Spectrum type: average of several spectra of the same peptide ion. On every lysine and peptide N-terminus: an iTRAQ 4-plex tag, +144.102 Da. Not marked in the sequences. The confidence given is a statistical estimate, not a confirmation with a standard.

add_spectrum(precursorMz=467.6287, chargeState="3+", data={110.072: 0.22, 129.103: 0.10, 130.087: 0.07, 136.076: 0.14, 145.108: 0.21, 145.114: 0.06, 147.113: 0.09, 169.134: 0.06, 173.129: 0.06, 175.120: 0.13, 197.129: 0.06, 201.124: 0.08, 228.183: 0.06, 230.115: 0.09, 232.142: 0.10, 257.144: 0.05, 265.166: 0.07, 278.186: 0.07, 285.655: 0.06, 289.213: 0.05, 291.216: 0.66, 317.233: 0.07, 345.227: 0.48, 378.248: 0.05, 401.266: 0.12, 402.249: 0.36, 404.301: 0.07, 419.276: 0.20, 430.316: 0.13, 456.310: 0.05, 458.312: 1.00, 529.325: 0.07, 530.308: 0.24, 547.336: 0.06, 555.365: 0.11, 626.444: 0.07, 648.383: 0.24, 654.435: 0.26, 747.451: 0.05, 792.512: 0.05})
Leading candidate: SIIPVVTQQK (99%)
Mods: only the fixed ones | Intensity explained: 77% | Backbone bonds with an ion: 9 of 9
Peak annotations: [(291.22, "y1"), (419.28, "y2"), (547.34, "y3"), (648.38, "y4"), (747.45, "y5"), (232.14, "b1"), (345.23, "b2"), (458.31, "b3"), (555.37, "b4"), (654.44, "b5"), (401.27, "y2-H2O"), (402.25, "y2-NH3"), (529.33, "y3-H2O"), (530.31, "y3-NH3"), (317.23, "a2"), (430.32, "a3"), (626.44, "a5"), (169.13, "int. PV-CO"), (173.13, "int. VT-CO"), (197.13, "int. PV"), (201.12, "int. VT"), (230.12, "int. TQ"), (145.11, "tag ion")]

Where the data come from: Species sampled: Plasmodium falciparum. Peptide fragmentation: HCD.